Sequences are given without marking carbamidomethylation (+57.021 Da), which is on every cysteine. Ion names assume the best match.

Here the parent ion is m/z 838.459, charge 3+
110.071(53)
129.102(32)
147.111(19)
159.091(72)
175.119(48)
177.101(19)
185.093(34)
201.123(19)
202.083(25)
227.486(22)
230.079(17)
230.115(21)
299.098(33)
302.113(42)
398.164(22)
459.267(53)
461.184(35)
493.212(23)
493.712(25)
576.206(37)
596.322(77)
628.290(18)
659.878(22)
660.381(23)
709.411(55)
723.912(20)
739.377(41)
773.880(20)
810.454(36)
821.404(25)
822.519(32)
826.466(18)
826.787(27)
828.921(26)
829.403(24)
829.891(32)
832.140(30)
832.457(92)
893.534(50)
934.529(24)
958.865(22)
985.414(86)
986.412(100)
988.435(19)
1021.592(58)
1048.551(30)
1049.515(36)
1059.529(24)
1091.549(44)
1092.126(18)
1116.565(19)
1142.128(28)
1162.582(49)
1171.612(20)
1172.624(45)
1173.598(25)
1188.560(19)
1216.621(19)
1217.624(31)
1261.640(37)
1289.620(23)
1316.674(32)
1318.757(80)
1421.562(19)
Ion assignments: 175.119 = y1 +R; 459.267 = y4 +GLN; 596.322 = y5 +H; 709.411 = y6 +I; 893.534 = y8 +AL; 1021.592 = y9 +Q; 1318.757 = y12 +PSI; 659.878 = y12++; 934.529 = y17++; 1142.128 = y21++; 230.115 = b2 +QT; 628.290 = b6-NH3; 821.404 = b8-H2O; 1049.515 = b10-NH3; 832.140 = p-H2O+++; 832.457 = p-NH3+++; 110.071 = immonium H; 660.381 = y12++ M+1
Possible sequences:
* QTTSNLGHLNKPSIQALIHGLNR picked at isotope +1: more likely than not
* QTTSN[+0.9840]LGHLNKPSIQALIHGLNR: less likely
Observed mass: 2512.355 Da (M+1 peak)

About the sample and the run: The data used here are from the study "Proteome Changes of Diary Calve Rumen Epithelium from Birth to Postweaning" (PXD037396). Material from Bos taurus was analysed. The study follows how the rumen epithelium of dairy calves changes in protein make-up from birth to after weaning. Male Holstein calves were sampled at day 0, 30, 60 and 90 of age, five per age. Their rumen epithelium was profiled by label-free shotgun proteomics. Conditions of this sample: strain: Holstein; material: rumen epithelium. The protease used was trypsin. Setup: Q Exactive HF, HCD.